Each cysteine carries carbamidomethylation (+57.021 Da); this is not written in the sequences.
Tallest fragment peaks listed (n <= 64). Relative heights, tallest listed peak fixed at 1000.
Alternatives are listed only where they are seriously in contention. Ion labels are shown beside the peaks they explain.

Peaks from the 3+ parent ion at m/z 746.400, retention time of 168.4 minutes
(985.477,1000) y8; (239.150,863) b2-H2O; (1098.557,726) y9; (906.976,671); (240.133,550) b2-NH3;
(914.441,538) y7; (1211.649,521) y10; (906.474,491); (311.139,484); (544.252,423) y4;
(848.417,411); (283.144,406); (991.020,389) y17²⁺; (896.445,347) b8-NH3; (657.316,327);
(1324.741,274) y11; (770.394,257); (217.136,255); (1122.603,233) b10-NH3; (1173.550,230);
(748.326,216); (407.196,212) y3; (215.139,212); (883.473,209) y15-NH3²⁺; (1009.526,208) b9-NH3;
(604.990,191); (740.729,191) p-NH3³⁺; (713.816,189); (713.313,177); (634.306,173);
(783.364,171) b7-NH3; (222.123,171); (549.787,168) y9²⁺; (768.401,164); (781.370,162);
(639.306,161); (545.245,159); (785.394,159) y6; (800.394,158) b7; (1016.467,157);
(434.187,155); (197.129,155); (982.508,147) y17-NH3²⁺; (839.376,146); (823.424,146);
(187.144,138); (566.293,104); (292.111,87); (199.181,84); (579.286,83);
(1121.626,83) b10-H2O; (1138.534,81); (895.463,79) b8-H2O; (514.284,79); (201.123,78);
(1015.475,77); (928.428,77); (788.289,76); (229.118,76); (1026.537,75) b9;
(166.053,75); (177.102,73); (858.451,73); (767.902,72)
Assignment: QKPTSEEILLIAEQLHMEK
Assignment confidence: confident, 99%
Close rivals: none close
Mods: none
Intensity explained: 50%
Protein: POU domain, class 2, transcription factor 2 (POU2F2, P09086)
Precursor neutral mass: 2236.178 Da
Order taken from the database: Q1-K2, P3-E7, Q14-L15, M17-K19

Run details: The sample material stems from Homo sapiens. Sample details: material: peripheral blood mononuclear cell nuclear extract; treatment: none (nuclear proteome); extract: nuclear extract, FASP digest; method: label-free, SAX fractionation; fraction: SAX pH 3. How were the ions fragmented? By HCD.